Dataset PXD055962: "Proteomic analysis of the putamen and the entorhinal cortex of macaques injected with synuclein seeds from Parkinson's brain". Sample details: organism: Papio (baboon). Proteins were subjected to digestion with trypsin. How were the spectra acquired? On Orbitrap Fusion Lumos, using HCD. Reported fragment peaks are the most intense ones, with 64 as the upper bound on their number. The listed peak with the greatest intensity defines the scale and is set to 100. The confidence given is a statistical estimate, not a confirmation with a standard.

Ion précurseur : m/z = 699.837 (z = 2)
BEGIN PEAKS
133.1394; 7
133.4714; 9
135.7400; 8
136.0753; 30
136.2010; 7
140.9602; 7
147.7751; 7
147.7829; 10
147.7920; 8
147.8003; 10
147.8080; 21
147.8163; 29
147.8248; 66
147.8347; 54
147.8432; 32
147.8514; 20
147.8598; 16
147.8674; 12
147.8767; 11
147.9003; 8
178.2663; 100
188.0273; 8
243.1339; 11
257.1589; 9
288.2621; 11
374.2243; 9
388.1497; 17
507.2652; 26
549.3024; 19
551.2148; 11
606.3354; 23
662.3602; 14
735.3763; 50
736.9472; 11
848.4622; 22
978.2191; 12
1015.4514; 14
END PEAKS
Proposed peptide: [Gln->pyro-Glu]-QFEYIEVGQFR
Reliability: 99%
Chemical formula: C66H91N15O19
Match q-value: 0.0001
Neutral mass: 1397.659 Da
Order taken from the database: Q1-E3, G8-R11
Identified fragments: 136.08 Imm-Y, 388.15 b3+, 507.27 y4+, 551.21 b4+, 606.34 y5+, 735.38 y6+, 848.46 y7+